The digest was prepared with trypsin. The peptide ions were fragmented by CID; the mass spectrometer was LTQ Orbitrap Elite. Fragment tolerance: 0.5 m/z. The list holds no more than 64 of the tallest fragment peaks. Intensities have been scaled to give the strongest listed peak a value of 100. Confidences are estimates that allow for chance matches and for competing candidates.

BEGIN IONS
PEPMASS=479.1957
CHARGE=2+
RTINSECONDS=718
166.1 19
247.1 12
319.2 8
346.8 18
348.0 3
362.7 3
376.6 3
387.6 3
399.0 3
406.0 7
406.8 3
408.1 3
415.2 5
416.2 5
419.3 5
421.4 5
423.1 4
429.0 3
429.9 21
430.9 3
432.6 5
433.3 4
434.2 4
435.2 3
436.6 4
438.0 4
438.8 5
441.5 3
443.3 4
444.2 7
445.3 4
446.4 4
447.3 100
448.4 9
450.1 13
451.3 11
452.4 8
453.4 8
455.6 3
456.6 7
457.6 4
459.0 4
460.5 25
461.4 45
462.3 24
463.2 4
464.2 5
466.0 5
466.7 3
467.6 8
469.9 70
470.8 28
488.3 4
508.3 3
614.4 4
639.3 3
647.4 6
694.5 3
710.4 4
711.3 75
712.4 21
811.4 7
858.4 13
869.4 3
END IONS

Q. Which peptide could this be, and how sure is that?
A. VM(ox)NM(ox)MGDK 0.90; VM(ox)NMM(ox)GDK 0.10

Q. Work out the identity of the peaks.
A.
y6: 711.3
p-H2O++: 469.9
y6 13C: 712.4
y7++: 429.9
y4: 450.1
y7: 858.4
b2: 247.1
y3: 319.2
b7: 811.4
y4-NH3: 433.3
b5: 639.3
b4: 508.3

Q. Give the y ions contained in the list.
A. y3, y4, y6 and y7.

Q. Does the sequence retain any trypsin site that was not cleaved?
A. Missed cleavages: none.